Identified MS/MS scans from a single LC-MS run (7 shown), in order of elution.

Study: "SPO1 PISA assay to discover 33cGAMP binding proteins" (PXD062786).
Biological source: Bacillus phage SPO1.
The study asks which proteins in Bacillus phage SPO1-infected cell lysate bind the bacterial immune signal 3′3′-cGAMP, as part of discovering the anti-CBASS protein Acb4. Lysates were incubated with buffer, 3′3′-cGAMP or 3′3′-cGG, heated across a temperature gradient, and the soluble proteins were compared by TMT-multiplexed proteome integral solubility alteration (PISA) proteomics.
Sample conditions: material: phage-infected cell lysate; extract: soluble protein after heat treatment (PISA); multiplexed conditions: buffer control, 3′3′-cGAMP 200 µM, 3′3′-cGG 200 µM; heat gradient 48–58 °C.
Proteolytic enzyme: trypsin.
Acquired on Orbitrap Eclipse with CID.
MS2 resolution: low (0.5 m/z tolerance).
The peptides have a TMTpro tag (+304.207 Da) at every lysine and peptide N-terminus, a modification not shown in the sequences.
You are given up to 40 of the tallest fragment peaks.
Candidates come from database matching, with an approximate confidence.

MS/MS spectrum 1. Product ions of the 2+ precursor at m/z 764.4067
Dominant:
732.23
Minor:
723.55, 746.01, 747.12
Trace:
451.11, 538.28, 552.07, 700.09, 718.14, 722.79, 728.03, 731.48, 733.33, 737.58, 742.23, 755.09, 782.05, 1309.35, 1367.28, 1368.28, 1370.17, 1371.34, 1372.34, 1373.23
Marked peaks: y1 +K = 451.11, y2 +T = 552.07, y4 +GH = 746.01, b4 = 782.05, prec-H2O^2 = 755.09, y4 iso1 = 747.12
Likeliest peptide: SM(ox)NEGHTK
Assignment confidence: 0.90
Modifications: oxidation on M2; Mass error: -1.3 ppm; Share of listed intensity explained: 17%

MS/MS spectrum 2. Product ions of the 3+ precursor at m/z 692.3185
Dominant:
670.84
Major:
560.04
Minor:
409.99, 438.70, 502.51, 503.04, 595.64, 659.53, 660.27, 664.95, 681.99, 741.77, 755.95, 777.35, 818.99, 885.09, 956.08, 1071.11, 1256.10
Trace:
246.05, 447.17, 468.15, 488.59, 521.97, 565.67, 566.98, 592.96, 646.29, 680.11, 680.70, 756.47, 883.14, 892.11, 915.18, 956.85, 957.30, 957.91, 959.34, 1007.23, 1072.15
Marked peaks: y2 +AR = 246.05, y4 +M(ox)E = 521.97, y5 +A = 592.96, y6 +Y = 755.95, y7 +E = 885.09, y8 +A = 956.08, y9 +D = 1071.11, y11 +GQ = 1256.10, b1 +Y = 468.15, b2 +V = 566.98, b3 +D = 681.99, b4 +H = 818.99, b4^2 = 409.99, b5^2 +G = 438.70, b6^2 +Q = 502.51, b7^2 +D = 560.04, b8^2 +A = 595.64, b9^2 +E = 660.27, b10^2 +Y = 741.77, b11^2 +A = 777.35, b13^2 +M(ox)E = 915.18, b3-NH3 = 664.95, y9 iso1 = 1072.15
Likeliest peptide: YVDHGQDAEYAM(ox)EAR
Assignment confidence: 0.99
Modifications: oxidation on M12; Mass error: -2.4 ppm; Share of listed intensity explained: 56%

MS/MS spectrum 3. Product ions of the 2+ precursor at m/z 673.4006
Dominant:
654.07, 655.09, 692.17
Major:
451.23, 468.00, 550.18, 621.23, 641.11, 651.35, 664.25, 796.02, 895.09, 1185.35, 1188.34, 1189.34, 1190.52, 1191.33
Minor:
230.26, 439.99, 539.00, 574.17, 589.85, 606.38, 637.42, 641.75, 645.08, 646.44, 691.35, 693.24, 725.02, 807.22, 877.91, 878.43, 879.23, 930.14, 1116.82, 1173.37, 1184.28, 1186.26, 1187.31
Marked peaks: y1 +K = 451.23, y2 +V = 550.18, y3 +A = 621.23, y4 +A = 692.17, y5 +D = 807.22, y6 +A = 878.43, b1 +Y = 468.00, b2 +A = 539.00, b3 +D = 654.07, b4 +A = 725.02, a1 = 439.99, prec-H2O^2 = 664.25, y4 iso1 = 693.24
Likeliest peptide: YADAAVK
Assignment confidence: 0.99
Modifications: only the fixed ones; Mass error: -2.4 ppm; Share of listed intensity explained: 41%

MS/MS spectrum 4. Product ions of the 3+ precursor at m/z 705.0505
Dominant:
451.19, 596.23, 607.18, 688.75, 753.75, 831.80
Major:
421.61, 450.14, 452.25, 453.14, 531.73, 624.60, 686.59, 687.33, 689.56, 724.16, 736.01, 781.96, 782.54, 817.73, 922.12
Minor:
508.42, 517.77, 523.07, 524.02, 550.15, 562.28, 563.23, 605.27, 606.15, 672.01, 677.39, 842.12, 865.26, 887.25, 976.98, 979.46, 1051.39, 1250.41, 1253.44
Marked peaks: y1 +K = 451.19, y2 +V = 550.15, y3 +G = 607.18, y4 +E = 736.01, y5 +E = 865.26, y6 +G = 922.12, y7 +E = 1051.39, b3 +TLS = 606.15, b5 +VH = 842.12, b5^2 = 421.61, b6^2 +G = 450.14, b7^2 +Y = 531.73, b8^2 +E = 596.23, b9^2 +G = 624.60, b11^2 +EE = 753.75, b12^2 +G = 781.96, b13^2 +V = 831.80, y1 iso1 = 452.25
Likeliest peptide: TLSVHGYEGEEGVK
Assignment confidence: 0.99
Modifications: only the fixed ones; Mass error: -2.4 ppm; Share of listed intensity explained: 60%; Protein match: Gp34.16 (34.16, B6V2T7); Residues: 96-109

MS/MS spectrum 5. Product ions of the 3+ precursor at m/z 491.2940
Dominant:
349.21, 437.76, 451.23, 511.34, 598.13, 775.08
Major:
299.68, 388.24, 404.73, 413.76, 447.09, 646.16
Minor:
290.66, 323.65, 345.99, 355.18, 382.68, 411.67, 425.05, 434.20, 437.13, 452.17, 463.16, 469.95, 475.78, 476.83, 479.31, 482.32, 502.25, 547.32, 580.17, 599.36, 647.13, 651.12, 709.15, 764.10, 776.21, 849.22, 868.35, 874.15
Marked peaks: y1 +K = 451.23, y2 +M(ox) = 598.13, y2^2 = 299.68, y3^2 +V = 349.21, y4^2 +E = 413.76, y5^2 +V = 463.16, b1 +E = 434.20, b2 +L = 547.32, b3 +V = 646.16, b3^2 = 323.65, b4 +E = 775.08, b4^2 = 388.24, b5 +V = 874.15, b5^2 = 437.76, b6^2 +M(ox) = 511.34, y2-H2O = 580.17, y4-H2O^2 = 404.73, b6-H2O^2 = 502.25, y1 iso1 = 452.17, b3 iso1 = 647.13, b4 iso1 = 776.21
Likeliest peptide: ELVEVM(ox)K
Assignment confidence: 0.99
Modifications: oxidation on M6; Mass error: -0.8 ppm; Share of listed intensity explained: 75%; Protein match: Gp1.9 (1.9, B6V2Y9); Residues: 57-63

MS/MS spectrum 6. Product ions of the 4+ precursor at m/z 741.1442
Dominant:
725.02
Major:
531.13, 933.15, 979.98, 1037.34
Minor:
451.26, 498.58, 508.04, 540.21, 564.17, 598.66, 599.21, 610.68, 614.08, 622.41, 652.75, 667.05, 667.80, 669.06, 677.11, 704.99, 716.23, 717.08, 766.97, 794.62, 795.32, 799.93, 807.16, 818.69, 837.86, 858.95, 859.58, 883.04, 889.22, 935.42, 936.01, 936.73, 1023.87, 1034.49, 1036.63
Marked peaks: y2 +IK = 564.17, y3 +L = 677.11, y5 +PD = 889.22, y8^2 +GLH = 598.66, y13^2 = 859.58, y14^2 +F = 933.15, b4 = 766.97, b13^2 = 883.04, b16^2 +GLH = 1036.63
Likeliest peptide: EM(ox)GEQTTFEVGVHGLHPDLIK
Assignment confidence: 0.99
Modifications: oxidation on M2; Mass error: -2.9 ppm; Share of listed intensity explained: 23%

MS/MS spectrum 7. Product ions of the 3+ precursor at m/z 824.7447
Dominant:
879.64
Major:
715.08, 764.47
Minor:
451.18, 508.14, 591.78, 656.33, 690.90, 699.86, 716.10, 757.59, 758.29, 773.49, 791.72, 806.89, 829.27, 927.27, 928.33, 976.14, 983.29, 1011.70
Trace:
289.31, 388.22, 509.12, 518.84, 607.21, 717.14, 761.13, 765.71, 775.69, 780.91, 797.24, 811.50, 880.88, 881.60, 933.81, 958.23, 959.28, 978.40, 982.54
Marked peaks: y3 +GGR = 289.31, y4 +V = 388.22, y7 +PDD = 715.08, y9 +VI = 927.27, b6 = 978.40, b9^2 +GFE = 656.33, b10^2 +S = 699.86, b11^2 +F = 773.49, b13^2 +VI = 879.64, b10-H2O^2 = 690.90, b11-H2O^2 = 764.47, y7 iso1 = 716.10, y9 iso1 = 928.33
Likeliest peptide: TLSNEEGFESFVIPDDVGGR
Assignment confidence: 0.90
Modifications: only the fixed ones; Mass error: -0.7 ppm; Share of listed intensity explained: 69%